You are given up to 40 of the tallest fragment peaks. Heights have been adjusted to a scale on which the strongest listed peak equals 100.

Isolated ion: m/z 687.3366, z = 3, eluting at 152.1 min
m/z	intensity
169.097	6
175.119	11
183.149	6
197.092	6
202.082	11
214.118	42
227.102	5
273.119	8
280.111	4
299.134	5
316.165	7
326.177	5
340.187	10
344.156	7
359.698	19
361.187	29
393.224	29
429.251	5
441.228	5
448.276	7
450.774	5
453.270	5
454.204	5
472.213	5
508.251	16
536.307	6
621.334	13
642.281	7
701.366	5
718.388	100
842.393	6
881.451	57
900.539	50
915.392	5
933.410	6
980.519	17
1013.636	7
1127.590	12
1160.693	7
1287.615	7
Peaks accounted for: y1 = 175.119, b3 = 202.082, b4 = 273.119, b5 = 344.156, y6^2 = 359.698, y3 = 393.224, y7^2 = 441.228, b7-H2O = 454.204, b7 = 472.213, y4 = 508.251, y5 = 621.334, b9-H2O = 642.281, y6-NH3 = 701.366, y6 = 718.388, y7 = 881.451, b11-H2O = 915.392, b11 = 933.410, y8 = 980.519, y9 = 1127.590, y10 = 1287.615
Candidates, best first: {"SGGAAGATSLC(+57.02)FVYPLDFAR": "99%"}
Modifications: carbamidomethylation on C11
Chemical formula: C92H138N24O28S
Calculated monoisotopic mass: 2058.9833 Da
Precursor error: +2.3 ppm
Share of listed intensity explained: 61%
Bond coverage: 13 of 19
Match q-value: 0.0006
Observed mass: 2058.988 Da
Residues the ladder does not order: S1-G3, G6-A7, T8-L10, F18-A19

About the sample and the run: Origin (species): Mus musculus. The sample: genotype: wild type. Digestion of the proteins employed trypsin. Instrument: Q Exactive Plus; fragmentation: HCD.